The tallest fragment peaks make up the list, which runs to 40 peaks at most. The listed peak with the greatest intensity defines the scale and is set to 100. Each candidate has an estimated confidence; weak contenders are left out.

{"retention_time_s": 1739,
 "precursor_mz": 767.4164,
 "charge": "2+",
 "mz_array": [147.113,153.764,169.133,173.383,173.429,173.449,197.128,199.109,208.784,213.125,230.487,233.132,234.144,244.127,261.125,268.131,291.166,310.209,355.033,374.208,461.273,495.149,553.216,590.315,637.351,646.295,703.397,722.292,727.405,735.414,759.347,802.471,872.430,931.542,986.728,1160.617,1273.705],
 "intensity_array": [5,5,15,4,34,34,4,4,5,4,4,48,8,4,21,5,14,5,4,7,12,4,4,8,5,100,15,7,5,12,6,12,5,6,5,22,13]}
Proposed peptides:
  M(ox)ILDDKVLEGLGSK | 99%
Formula: C66H116N16O23S | Theoretical neutral mass: 1532.8120 Da | Taxon: Clostridioides difficile | Observed mass: 1532.818 Da
Explained peaks: y1 147.113, y2 234.144, y3 291.166, y5 461.273, y6 590.315, y7 703.397, y8 802.471, y11 1160.617, y12 1273.705, y12++ 637.351, b2 261.125, b3 374.208, b2-CH4SO 197.128, a2 233.132, parent-CH4SO++ 735.414, internal DK 244.127

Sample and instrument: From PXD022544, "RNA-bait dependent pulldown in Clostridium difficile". In terms of species, the sample is from Clostridioides difficile 630. Experimental condition: strain: 630; material: cell lysate; extract: RNA-bait pull-down eluate (streptavidin beads). Digestion of the proteins employed trypsin. Run on Orbitrap Fusion, fragmented with HCD.